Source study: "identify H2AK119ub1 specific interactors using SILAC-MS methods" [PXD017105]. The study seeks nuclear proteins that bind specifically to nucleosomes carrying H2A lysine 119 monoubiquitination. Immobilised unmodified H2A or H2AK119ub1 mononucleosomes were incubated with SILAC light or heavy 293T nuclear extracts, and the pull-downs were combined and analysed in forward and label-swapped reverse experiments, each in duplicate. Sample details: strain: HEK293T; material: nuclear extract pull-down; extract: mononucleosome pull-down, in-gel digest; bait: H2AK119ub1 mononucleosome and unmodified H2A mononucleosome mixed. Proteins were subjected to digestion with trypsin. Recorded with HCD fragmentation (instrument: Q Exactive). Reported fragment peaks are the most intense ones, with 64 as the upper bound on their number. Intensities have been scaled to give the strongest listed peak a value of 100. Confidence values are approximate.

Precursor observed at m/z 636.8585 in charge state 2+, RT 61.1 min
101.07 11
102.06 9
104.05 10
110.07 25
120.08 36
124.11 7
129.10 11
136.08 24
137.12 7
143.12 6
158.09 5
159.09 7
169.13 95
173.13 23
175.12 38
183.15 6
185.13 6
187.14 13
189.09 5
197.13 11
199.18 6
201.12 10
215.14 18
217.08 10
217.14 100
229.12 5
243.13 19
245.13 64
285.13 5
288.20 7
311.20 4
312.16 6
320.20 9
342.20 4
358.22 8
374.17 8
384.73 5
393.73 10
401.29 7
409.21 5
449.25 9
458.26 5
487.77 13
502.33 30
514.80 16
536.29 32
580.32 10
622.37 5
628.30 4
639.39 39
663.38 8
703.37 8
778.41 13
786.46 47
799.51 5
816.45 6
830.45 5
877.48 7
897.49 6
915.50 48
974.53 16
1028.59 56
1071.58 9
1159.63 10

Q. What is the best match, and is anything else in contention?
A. LMLEFHTLLR
Conf.: almost certain, 99%

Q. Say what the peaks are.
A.
y1 175.12
y2 288.20
y3 401.29
y4 502.33
y5 639.39
y5 2+ 320.20
y6 786.46
y6 2+ 393.73
y7 915.50
y7 2+ 458.26
y8 1028.59
y8 2+ 514.80
y9 1159.63
y9 2+ 580.32
b2 245.13
b3 358.22
y1-NH3 158.09
y5-NH3 622.37
y5-H2O 2+ 311.20
y6-H2O 2+ 384.73
y7-H2O 897.49
y7-H2O 2+ 449.25
a2 217.14
internal TL-CO 187.14
internal TL-H2O 197.13
internal TL 215.14
internal LE 243.13
internal MLE 374.17
imm. E 102.06
imm. M 104.05
imm. H 110.07
imm. F 120.08

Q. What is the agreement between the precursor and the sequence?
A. The error is -2.8 ppm, given a calculated m/z of 636.8603.

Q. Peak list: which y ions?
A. y1, y2, y3, y4, y5, y6, y7, y8 and y9.

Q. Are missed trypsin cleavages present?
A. Zero.